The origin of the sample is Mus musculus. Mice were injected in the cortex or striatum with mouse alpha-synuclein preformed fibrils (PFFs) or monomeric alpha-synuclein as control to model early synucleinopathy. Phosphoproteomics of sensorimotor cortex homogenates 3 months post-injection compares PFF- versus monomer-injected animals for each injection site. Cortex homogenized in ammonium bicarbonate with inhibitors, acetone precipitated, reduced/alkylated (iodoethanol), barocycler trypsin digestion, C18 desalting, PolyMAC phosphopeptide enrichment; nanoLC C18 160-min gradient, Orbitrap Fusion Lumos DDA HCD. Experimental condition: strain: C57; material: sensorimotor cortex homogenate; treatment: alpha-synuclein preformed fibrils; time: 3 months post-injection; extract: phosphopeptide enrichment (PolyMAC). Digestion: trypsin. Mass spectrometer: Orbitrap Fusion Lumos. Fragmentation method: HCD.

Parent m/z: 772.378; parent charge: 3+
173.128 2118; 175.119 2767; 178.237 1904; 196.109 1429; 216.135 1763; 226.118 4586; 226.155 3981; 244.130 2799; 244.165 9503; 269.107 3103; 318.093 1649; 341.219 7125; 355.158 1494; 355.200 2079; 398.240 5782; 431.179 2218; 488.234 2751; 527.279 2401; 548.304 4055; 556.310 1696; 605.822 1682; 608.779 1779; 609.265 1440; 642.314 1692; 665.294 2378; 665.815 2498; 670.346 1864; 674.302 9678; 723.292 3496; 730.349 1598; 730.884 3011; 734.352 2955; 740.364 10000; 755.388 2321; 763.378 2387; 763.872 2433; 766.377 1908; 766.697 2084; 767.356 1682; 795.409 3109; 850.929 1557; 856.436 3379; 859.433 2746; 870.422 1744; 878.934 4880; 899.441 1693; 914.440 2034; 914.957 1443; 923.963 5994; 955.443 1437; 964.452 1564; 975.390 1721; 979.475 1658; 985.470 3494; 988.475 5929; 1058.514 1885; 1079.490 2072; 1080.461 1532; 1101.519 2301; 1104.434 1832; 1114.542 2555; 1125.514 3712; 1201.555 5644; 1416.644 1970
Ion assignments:
y2 244.165
y3 341.219
y4 398.240
y11 1201.555
y16^2 878.934
y2-H2O 226.155
y9 985.470
y8 856.436
y10 1114.542
b12^2 665.815
y5 527.279
y7 755.388
y20^2 1101.519
b4 431.179
a2 173.128
p-NH3^3 766.697
p-H2O^3 766.377
y16-NH3^2 870.422
int PKDSK 556.310
b8 899.441
y6 642.314
int SDD 318.093
b13^2 730.349
First choice: LSDDKPKDSKSEETLDEGPPK
Probability: 0.99
Monoisotopic mass: 2314.1176 Da; Intensity explained: 39%; Cleavages seen: 14 of 20; Organism: Mus musculus; Observed mass: 2314.112 Da